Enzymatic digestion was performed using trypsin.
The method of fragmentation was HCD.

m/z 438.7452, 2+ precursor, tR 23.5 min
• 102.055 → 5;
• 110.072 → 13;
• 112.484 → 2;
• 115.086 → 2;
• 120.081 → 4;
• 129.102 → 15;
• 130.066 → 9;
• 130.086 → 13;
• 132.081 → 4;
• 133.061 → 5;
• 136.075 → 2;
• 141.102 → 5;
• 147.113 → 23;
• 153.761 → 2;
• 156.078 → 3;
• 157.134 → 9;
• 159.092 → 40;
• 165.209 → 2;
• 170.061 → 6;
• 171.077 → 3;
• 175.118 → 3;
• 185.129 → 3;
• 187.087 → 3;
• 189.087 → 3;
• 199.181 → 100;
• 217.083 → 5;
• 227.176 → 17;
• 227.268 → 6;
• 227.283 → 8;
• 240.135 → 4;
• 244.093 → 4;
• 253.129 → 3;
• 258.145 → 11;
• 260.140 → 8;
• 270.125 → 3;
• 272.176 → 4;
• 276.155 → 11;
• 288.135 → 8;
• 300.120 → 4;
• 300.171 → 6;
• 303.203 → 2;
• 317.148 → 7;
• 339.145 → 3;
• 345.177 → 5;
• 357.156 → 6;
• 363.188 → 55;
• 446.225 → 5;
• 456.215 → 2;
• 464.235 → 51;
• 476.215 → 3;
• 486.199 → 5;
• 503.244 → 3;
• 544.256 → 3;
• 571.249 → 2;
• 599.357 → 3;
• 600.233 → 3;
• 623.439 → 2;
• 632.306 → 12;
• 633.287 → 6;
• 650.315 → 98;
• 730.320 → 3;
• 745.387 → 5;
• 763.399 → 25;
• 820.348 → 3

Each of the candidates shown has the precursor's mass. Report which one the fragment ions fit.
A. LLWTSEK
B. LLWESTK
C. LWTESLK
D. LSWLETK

A, LLWTSEK. Match counts for b and y ions: 7 for A, 5 for B, 3 for C and 2 for D.

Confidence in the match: 99%
Marked peaks: 102.055 Imm-E, 129.102 y1-H2O, 130.086 y1-NH3, 147.113 y1, 159.092 Imm-W, 171.077 internal TS-H2O, 189.087 internal TS, 199.181 a2, 217.083 internal SE, 227.176 b2, 258.145 y2-H2O, 260.140 internal WT-CO, 270.125 internal WT-H2O, 272.176 internal LW-CO, 276.155 y2, 288.135 internal WT, 300.171 internal LW, 317.148 y5-NH3++, 345.177 y3-H2O, 363.188 y3, 446.225 y4-H2O, 464.235 y4, 632.306 y5-H2O, 633.287 y5-NH3, 650.315 y5, 745.387 y6-H2O, 763.399 y6